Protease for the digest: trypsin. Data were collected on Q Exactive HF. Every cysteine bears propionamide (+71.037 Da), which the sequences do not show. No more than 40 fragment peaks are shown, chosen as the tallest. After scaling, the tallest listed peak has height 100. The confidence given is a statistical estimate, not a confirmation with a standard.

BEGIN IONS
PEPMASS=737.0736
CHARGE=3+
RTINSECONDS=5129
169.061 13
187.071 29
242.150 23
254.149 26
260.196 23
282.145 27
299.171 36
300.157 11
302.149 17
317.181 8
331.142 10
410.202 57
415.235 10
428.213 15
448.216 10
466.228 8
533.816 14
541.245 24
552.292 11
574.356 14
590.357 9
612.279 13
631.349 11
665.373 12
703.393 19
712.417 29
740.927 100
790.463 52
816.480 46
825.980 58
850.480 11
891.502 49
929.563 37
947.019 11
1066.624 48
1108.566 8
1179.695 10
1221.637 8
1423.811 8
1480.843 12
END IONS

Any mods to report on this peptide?
The answer is no.

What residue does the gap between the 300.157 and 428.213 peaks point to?
The residue mass of glutamine (Q) is 128.059, which matches the gap of 128.056.

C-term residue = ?
Lysine, symbol K.

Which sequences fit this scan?
EGLQMAVGPFLHILESNLLK 0.99

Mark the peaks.
b2-H2O = 169.06 | b2 = 187.07 | internal LQ = 242.15 | internal VGP = 254.15 | y2 = 260.20 | b3-H2O = 282.15 | internal GLQ = 299.17 | b3 = 300.16 | internal GPF = 302.15 | internal QMA = 331.14 | b4-H2O = 410.20 | internal GPFL = 415.24 | b4 = 428.21 | y9²⁺ = 533.82 | b5-H2O = 541.25 | y5 = 574.36 | y10²⁺ = 590.36 | b6-H2O = 612.28 | y6 = 703.39 | y12²⁺ = 712.42 | y13²⁺ = 740.93 | y14²⁺ = 790.46 | y7 = 816.48 | y15²⁺ = 825.98 | y16²⁺ = 891.50 | y8 = 929.56 | y17-NH3²⁺ = 947.02 | y9 = 1066.62 | y13 = 1480.84

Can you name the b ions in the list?
b2, b3 and b4.

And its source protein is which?
Lysophosphatidic acid phosphatase type 6 (ACP6, A6H757), residues 296 to 315.

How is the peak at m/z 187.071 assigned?
The ion b2 gives the peak at m/z 187.071; it corresponds to the first 2 residues (EG), charge 1+.